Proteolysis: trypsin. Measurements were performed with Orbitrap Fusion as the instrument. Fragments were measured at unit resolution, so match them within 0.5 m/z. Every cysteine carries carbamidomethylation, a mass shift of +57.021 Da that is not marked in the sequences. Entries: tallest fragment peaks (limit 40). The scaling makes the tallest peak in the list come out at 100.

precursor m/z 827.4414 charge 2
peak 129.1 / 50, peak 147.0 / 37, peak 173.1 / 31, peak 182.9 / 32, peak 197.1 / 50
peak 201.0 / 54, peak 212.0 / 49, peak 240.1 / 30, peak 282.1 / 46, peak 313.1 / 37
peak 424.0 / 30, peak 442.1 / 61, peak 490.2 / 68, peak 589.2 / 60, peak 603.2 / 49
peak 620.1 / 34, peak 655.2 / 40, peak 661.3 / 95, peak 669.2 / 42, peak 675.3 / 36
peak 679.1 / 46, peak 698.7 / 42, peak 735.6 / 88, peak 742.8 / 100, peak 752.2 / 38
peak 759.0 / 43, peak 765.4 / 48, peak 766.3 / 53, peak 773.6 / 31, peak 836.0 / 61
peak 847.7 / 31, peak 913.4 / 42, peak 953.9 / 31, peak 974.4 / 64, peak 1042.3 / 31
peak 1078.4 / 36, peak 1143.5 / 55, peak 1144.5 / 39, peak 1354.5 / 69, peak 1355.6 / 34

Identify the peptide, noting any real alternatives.
ISVPNTEFYLTEIK (prob. 99%)

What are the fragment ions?
129.1 -> y1-H2O+, 147.0 -> y1+, 173.1 -> a2+, 182.9 -> b2-H2O+, 201.0 -> b2+, 282.1 -> b3-H2O+, 490.2 -> y4+, 603.2 -> y5+, 766.3 -> y6+, 913.4 -> y7+, 1042.3 -> y8+, 1143.5 -> y9+, 1144.5 -> y9+ isotope, 1354.5 -> y11+, 1355.6 -> y11+ isotope